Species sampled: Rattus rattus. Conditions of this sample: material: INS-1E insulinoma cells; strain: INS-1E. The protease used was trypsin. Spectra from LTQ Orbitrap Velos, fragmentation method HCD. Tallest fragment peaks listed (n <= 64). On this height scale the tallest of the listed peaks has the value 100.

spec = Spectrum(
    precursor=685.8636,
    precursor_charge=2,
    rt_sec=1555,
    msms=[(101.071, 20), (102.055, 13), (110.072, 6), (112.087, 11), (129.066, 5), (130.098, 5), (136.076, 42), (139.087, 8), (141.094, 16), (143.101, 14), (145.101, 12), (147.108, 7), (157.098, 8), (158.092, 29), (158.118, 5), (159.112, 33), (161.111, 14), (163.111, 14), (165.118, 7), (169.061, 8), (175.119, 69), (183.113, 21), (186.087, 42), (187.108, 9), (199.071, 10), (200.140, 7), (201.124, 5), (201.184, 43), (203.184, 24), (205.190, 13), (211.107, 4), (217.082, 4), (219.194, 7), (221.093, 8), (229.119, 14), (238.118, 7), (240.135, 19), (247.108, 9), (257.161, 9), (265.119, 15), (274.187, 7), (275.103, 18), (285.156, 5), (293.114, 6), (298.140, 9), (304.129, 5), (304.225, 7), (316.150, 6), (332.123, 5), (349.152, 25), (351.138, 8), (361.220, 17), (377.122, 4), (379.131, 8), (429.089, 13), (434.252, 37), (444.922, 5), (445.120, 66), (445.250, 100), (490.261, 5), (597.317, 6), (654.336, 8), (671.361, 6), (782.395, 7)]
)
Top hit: (itraq8)-EYGQVESVR
Estimated confidence: 99%
Formula: C52[13C]7H95N16[15N]O20
Monoisotopic mass: 1369.7144 Da
Precursor mass error: -1.3 ppm
Matched intensity: 32%
Bonds covered: 8 of 8
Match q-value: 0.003
Observed mass: 1369.713 Da
Residues the ladder does not order: none
Peak annotations:
  101.07 imm. Q
  102.06 imm. E
  112.09 imm. R-NH3
  136.08 imm. Y
  158.09 y1-NH3
  175.12 y1
  257.16 y2-NH3
  274.19 y2
  285.16 internal GQV
  298.14 internal VES-H2O
  316.15 internal VES
  349.15 internal YGQ
  361.22 y3
  434.25 b1
  490.26 y4
  597.32 b2
  654.34 b3
  782.40 b4